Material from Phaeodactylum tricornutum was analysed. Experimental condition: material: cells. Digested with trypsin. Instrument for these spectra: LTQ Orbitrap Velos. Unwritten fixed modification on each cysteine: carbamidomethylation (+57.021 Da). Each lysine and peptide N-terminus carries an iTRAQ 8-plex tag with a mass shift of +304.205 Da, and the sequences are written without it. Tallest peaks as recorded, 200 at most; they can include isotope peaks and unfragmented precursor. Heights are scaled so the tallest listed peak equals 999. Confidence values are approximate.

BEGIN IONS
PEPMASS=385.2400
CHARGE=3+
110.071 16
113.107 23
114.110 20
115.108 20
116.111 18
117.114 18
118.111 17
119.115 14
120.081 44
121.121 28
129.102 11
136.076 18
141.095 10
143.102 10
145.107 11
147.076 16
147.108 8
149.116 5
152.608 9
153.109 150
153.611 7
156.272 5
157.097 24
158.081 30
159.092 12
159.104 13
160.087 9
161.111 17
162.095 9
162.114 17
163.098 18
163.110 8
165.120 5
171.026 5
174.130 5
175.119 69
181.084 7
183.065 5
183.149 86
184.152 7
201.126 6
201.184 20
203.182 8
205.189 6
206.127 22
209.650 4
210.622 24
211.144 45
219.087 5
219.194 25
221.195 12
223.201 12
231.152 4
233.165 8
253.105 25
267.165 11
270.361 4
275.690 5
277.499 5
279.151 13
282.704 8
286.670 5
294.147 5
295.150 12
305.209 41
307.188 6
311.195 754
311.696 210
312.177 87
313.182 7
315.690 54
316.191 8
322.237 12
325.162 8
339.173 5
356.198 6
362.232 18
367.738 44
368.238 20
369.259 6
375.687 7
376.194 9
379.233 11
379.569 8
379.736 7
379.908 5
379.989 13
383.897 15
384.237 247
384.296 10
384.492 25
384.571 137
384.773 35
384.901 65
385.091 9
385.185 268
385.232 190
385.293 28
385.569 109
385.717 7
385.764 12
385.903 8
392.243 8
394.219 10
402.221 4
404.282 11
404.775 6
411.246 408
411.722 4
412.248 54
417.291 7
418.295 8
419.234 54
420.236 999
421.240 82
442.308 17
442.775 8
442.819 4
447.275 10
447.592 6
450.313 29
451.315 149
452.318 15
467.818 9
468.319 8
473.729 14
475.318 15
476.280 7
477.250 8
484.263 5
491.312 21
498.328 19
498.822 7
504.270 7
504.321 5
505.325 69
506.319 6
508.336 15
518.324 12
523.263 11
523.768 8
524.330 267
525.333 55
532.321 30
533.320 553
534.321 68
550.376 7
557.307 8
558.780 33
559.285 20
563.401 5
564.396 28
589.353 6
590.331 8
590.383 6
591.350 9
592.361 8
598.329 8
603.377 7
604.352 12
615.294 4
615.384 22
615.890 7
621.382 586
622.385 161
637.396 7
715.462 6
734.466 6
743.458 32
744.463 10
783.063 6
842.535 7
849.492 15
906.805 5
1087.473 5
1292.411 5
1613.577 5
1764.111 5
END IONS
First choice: DIPIVHR
Confidence in the match: 0.99
Competing matches: -
Modified residues: only the fixed ones
Calculated mass: 1152.6922 Da
Explained intensity: 64%
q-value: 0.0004
Source protein: Signal peptidase complex catalytic subunit SEC11 (PTTT1_LOCUS17220, A0A8J9S4E1)
Species: Phaeodactylum tricornutum
Stretches of unproven order: none
Labelled peaks: Imm-H (110.071); reporter (113.107); reporter (114.110); reporter (115.108); reporter (116.111); reporter (117.114); reporter (118.111); reporter (119.115); reporter (121.121); y1 (175.119); IP-CO internal (183.149); IP-CO internal 13C (184.152); y3++ (206.127); IP internal (211.144); y2-NH3 (295.150); y5++ (311.195); y5++ 13C (311.696); y2 (312.177); y2 13C (313.182); y6++ (367.738); y6++ 13C (368.238); prec-H2O+++ (379.233); prec-H2O+++ 13C (379.569); a1 (392.243); y3-NH3 (394.219); y3 (411.246); y3 13C (412.248); b1 (420.236); b1 13C (421.240); a2 (505.325); y4-H2O (506.319); y4 (524.330); y4 13C (525.333); b2 (533.320); b2 13C (534.321); y5-NH3 (604.352); y5 (621.382); y5 13C (622.385); a4 (715.462); y6 (734.466); b4 (743.458); b4 13C (744.463); b5 (842.535)